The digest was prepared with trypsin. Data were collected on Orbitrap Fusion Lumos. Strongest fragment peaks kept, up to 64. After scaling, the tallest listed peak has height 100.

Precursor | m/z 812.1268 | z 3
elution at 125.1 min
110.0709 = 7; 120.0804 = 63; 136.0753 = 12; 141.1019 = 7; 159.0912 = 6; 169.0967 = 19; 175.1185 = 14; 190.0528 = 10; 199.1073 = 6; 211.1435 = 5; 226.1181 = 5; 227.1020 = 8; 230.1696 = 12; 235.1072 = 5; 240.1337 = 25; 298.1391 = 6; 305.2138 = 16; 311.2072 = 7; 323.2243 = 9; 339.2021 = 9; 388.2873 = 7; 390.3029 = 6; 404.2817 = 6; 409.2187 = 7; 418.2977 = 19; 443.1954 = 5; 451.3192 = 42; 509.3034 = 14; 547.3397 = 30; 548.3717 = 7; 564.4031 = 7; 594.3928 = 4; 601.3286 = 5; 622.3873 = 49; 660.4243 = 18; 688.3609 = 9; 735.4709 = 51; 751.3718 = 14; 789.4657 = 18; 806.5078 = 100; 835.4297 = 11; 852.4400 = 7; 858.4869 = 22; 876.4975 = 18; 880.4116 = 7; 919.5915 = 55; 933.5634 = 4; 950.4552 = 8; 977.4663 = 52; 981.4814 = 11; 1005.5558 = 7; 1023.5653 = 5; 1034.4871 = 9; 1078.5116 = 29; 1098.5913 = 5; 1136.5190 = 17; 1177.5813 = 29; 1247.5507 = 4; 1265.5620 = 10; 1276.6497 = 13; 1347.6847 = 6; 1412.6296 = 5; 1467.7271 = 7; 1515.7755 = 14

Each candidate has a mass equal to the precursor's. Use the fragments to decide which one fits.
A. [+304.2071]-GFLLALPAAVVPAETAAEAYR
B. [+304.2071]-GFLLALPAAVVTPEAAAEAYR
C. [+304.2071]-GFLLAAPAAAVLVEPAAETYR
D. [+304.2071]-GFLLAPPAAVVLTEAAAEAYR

B, [+304.2071]-GFLLALPAAVVTPEAAAEAYR. Ion matches (b and y): 13 for A, 15 for B, 5 for C and 9 for D.

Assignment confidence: 0.99
Peak identities: 120.0804 is imm(F); 136.0753 is imm(Y); 141.1019 is internal-PA-CO; 169.0967 is internal-PA; 175.1185 is y1+; 199.1073 is internal-TP; 211.1435 is internal-LP; 227.1020 is internal-PE; 235.1072 is internal-AY; 240.1337 is internal-PAA; 298.1391 is internal-PEA; 305.2138 is tag ion; 339.2021 is internal-PAAV; 409.2187 is y3+; 509.3034 is b2+; 594.3928 is a3+; 622.3873 is b3+; 735.4709 is b4+; 751.3718 is y7+; 806.5078 is b5+; 880.4116 is y8+; 919.5915 is b6+; 977.4663 is y9+; 1078.5116 is y10+; 1177.5813 is y11+; 1276.6497 is y12+; 1347.6847 is y13+; 1515.7755 is y15+